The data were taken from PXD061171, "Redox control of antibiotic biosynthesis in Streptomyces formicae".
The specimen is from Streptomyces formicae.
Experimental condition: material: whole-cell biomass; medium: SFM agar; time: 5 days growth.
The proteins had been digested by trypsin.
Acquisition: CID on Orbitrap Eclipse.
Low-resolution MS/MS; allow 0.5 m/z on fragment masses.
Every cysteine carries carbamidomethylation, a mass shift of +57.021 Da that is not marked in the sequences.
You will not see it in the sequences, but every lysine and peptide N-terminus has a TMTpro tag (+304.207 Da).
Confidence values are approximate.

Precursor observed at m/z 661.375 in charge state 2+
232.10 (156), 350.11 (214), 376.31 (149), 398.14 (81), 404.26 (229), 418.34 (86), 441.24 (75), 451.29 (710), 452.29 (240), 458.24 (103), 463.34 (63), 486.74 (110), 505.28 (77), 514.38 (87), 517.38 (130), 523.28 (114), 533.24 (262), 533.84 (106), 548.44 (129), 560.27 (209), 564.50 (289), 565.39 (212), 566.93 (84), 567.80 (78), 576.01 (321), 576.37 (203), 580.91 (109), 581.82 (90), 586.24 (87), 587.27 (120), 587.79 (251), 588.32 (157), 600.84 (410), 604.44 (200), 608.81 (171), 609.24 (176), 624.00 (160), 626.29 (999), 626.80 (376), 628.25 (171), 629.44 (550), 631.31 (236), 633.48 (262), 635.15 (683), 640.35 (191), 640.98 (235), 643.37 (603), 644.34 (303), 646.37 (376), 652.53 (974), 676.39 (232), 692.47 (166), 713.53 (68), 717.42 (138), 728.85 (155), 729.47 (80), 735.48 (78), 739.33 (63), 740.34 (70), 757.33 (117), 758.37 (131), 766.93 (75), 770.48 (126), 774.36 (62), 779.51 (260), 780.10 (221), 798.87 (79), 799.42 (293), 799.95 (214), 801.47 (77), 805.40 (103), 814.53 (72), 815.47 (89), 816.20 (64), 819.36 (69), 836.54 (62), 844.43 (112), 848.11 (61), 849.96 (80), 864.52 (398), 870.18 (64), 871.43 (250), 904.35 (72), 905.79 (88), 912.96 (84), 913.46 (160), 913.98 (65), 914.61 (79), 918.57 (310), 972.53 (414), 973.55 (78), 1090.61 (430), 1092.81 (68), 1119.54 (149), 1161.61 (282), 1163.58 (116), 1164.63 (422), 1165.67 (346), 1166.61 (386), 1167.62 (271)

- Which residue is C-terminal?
  That is arginine (R).

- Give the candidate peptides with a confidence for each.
  1. VLEAFPEGR	firm

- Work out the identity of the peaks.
  - 232.10: y2+
- 376.31: a1+
- 404.26: b1+
- 441.24: y4-NH3+
- 458.24: y4+
- 517.38: b2+
- 587.27: y5-H2O+
- 588.32: y5-NH3+
- 646.37: b3+
- 652.53: prec-H2O++
- 676.39: y6+
- 717.42: b4+
- 805.40: y7+
- 836.54: a5+
- 864.52: b5+
- 918.57: y8+
- 1090.61: b7+

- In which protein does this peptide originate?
  Phosphoenolpyruvate-protein phosphotransferase (KY5_1120, A0A291Q3P3), residues 313 to 321; the same sequence is also encoded elsewhere (other genes: 1).